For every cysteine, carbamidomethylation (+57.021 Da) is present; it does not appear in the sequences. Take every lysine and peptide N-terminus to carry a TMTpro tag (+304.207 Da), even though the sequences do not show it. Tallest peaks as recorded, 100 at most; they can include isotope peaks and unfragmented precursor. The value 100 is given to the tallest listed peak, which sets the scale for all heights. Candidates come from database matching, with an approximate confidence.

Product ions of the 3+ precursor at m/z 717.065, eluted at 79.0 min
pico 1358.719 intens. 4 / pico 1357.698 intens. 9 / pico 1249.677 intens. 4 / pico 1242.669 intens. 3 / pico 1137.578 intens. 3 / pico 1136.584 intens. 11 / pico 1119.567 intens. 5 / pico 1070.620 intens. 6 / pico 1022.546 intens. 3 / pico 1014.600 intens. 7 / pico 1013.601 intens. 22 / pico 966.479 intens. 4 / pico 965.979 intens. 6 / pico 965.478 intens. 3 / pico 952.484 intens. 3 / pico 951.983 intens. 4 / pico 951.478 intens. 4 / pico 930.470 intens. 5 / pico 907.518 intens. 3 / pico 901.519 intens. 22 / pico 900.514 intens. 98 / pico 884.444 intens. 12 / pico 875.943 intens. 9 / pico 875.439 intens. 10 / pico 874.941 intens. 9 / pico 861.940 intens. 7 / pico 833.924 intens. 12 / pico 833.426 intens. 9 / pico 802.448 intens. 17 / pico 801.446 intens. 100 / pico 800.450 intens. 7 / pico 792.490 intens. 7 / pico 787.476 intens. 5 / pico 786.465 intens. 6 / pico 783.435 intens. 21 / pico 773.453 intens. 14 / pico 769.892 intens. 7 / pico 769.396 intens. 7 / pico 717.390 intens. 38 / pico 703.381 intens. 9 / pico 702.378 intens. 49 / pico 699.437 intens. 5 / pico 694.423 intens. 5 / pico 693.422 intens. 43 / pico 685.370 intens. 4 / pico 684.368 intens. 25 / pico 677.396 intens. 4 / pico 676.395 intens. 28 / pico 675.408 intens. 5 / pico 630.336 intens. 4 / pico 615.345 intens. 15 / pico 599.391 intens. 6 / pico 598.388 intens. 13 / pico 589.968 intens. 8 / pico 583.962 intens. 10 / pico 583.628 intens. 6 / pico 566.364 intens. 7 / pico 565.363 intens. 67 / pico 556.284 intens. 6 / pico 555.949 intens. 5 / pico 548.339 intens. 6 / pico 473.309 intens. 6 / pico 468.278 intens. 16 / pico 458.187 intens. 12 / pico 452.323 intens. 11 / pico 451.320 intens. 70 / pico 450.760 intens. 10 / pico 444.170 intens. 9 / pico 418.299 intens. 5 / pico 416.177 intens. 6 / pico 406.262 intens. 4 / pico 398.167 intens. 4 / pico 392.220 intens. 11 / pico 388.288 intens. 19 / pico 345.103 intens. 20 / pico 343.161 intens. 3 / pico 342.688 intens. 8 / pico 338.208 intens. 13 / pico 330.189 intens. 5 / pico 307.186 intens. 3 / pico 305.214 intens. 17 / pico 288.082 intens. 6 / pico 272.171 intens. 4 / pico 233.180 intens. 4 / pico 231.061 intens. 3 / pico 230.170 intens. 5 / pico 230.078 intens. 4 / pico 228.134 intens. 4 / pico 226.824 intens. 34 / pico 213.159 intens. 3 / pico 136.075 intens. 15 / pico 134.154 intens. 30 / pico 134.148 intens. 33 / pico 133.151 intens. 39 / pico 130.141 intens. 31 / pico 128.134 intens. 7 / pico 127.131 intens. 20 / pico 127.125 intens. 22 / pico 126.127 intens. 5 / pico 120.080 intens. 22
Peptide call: YFSVVIGGDDVQNK [99%]
Molecular formula: C85[13C]14H155N19[15N]4O29
Monoisotopic mass: 2148.1712 Da
Share of listed intensity explained: 73%
Bond coverage: 13 of 13
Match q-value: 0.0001
Neutral mass: 2148.173 Da
Order taken from the database: none
What each peak is: 120.080 is immonium F | 126.127 is reporter | 127.125 is reporter | 127.131 is reporter | 128.134 is reporter | 130.141 is reporter | 133.151 is reporter | 134.148 is reporter | 134.154 is reporter | 136.075 is immonium Y | 213.159 is int. VI | 228.134 is int. VQ | 230.078 is int. GGD | 231.061 is int. DD | 288.082 is int. GDD | 305.214 is tag ion | 343.161 is int. DVQ | 345.103 is int. GGDD | 451.320 is y1 | 452.323 is y1 iso1 | 458.187 is int. DDVQ | 468.278 is b1 | 548.339 is y2-NH3 | 565.363 is y2 | 566.364 is y2 iso1 | 615.345 is b2 | 675.408 is y3-H2O | 676.395 is y3-NH3 | 677.396 is y3-NH3 iso1 | 684.368 is b3-H2O | 685.370 is b3-H2O iso1 | 693.422 is y3 | 694.423 is y3 iso1 | 702.378 is b3 | 703.381 is b3 iso1 | 773.453 is a4 | 783.435 is b4-H2O | 792.490 is y4 | 801.446 is b4 | 802.448 is b4 iso1 | 900.514 is b5 | 901.519 is b5 iso1 | 907.518 is y5 | 1013.601 is b6 | 1014.600 is b6 iso1 | 1022.546 is y6 | 1070.620 is b7 | 1119.567 is y8-NH3 | 1136.584 is y8 | 1137.578 is y8 iso1 | 1242.669 is b9 | 1249.677 is y9 | 1357.698 is b10

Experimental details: The peptides come from proteins digested with trypsin. The data come from Orbitrap Fusion Lumos.